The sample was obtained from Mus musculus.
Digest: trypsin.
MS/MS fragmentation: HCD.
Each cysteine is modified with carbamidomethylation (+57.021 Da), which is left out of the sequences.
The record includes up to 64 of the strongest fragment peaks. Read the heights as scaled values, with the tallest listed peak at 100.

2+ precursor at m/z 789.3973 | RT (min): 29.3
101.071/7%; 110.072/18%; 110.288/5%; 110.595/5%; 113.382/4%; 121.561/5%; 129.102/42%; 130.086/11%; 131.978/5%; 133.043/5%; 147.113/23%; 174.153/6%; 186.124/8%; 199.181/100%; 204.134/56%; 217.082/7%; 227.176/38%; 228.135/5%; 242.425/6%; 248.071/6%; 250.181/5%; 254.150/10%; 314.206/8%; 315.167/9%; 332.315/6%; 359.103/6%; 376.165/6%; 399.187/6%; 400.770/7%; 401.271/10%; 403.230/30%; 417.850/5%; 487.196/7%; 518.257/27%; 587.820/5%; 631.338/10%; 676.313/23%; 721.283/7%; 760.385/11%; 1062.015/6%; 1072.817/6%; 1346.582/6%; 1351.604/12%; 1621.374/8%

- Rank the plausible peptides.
  IISECSKEIDAQGK, 99%

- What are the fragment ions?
  immonium Q at 101.07; y1-H2O at 129.10; y1-NH3 at 130.09; immonium C(cam) at 133.04; y1 at 147.11; y2-H2O at 186.12; a2 at 199.18; y2 at 204.13; SE internal at 217.08; b2 at 227.18; CS internal at 248.07; b3 at 314.21; y3-NH3 at 315.17; CSK internal at 376.17; y4 at 403.23; y5 at 518.26; y6 at 631.34; y12 2+ at 676.31; y7 at 760.39; y12 at 1351.60